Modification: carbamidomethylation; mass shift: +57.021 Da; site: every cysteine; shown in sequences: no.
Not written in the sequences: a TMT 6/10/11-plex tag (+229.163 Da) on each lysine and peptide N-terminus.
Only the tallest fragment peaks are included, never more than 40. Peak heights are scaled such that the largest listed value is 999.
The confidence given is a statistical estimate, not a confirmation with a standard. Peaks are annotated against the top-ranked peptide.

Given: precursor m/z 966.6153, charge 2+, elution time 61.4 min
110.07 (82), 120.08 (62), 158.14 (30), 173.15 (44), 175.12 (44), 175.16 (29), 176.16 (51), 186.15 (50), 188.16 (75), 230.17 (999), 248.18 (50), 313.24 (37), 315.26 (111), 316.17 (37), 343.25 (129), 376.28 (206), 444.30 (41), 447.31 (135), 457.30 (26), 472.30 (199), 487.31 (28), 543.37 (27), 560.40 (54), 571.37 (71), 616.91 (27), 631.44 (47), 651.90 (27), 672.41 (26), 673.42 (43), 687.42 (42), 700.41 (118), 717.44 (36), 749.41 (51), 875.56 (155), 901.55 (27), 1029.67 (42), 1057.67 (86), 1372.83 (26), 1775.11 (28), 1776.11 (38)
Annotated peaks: 120.08 imm. F; 230.17 tag ion; 315.26 a1; 316.17 int(PFA); 343.25 b1; 376.28 y1; 444.30 a2; 447.31 y2; 472.30 b2; 487.31 int(EK); 543.37 a3; 560.40 y3; 571.37 b3; 616.91 y7(2+); 631.44 y4; 672.41 a4; 673.42 int(KPFA); 700.41 b4; 875.56 y6; 1029.67 a5; 1057.67 b5; 1372.83 b8
Peptide: IEVEKPFAIAK, 0.99
Modified residues: only the fixed ones
Error: +5.0 ppm
Cleavages seen: 9 of 10
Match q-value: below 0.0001
Species: Mus musculus
Order not shown by the fragments: P6-F7

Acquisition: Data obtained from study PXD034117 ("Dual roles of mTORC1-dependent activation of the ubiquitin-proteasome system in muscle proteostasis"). Sample organism: Mus musculus. Sample details: material: skeletal muscle. Peptides were produced with trypsin as the protease. Acquired on Q Exactive HF.